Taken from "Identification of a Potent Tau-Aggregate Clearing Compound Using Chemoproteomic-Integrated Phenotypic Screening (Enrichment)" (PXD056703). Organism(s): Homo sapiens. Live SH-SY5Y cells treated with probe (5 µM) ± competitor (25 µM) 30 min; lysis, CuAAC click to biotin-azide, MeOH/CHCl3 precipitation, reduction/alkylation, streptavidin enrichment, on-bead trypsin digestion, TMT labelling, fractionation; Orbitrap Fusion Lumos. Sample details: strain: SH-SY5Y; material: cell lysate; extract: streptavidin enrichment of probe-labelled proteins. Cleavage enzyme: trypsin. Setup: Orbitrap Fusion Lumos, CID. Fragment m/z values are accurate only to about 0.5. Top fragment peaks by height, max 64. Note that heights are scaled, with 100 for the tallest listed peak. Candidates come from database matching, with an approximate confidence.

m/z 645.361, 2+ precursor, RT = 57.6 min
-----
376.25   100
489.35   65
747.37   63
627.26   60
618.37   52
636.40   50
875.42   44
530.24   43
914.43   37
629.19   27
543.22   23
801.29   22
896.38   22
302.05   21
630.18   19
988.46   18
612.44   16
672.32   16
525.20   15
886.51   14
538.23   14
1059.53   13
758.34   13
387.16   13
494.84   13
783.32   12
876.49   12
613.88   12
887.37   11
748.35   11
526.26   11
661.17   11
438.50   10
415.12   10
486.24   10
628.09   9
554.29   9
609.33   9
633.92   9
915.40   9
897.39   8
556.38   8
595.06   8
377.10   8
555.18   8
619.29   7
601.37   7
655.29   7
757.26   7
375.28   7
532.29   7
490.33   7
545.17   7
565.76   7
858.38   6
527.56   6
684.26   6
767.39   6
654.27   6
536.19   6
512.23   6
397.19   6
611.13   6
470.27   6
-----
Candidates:
1. TEALQEELK[+229.1629] - almost certain, 99%
Formula: C53[13C]4H97N12[15N]O20 | Calculated monoisotopic mass: 1288.7077 Da | Matched intensity: 66% | Cleavages seen: 7 of 8 | Observed mass: 1288.707 Da
Labelled peaks: 302.05 (b3), 376.25 (y1), 377.10 (y1 M+1), 387.16 (a4), 397.19 (b4-H2O), 415.12 (b4), 489.35 (y2), 490.33 (y2 M+1), 494.84 (y6^2), 525.20 (b5-H2O), 530.24 (y7^2), 543.22 (b5), 601.37 (y3-NH3), 618.37 (y3), 619.29 (y3 M+1), 636.40 (precursor-H2O^2), 654.27 (b6-H2O), 655.29 (b6-NH3), 672.32 (b6), 747.37 (y4), 748.35 (y4 M+1), 783.32 (b7-H2O), 801.29 (b7), 858.38 (y5-NH3), 875.42 (y5), 876.49 (y5 M+1), 896.38 (b8-H2O), 914.43 (b8), 915.40 (b8 M+1), 988.46 (y6), 1059.53 (y7)